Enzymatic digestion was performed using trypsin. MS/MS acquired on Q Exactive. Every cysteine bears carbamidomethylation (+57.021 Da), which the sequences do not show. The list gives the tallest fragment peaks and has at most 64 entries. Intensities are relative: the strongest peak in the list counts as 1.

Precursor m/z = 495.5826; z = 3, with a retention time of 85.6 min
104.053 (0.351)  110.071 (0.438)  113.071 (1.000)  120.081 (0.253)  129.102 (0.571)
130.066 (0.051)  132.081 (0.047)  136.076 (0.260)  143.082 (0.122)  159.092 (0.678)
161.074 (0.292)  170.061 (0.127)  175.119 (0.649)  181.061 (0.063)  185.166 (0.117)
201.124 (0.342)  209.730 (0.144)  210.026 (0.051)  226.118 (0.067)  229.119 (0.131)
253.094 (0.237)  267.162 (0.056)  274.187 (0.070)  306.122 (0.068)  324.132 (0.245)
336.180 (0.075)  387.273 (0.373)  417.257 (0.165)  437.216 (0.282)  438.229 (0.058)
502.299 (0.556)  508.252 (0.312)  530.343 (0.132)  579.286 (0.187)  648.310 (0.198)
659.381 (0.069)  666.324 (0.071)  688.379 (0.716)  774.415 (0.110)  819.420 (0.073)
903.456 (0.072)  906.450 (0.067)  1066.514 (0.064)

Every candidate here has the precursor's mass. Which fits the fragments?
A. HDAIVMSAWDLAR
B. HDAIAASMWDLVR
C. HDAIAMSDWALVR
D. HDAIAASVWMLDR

Best fit: B
Compare the matched b and y ions: 4 for A, 13 for B, 7 for C and 9 for D.

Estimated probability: 99%
What each peak is:
* 688.379 = y5
* 159.092 = Imm-W
* 175.119 = y1
* 502.299 = y4
* 110.071 = Imm-H
* 387.273 = y3
* 104.053 = Imm-M
* 201.124 = internal DL-CO
* 508.252 = b5
* 437.216 = b4
* 324.132 = b3
* 253.094 = b2
* 648.310 = b7-H2O
* 579.286 = b6
* 229.119 = internal DL
* 143.082 = internal AA
* 336.180 = y5-NH3++
* 819.420 = y6
* 666.324 = b7
* 274.187 = y2
* 306.122 = b3-H2O
* 906.450 = y7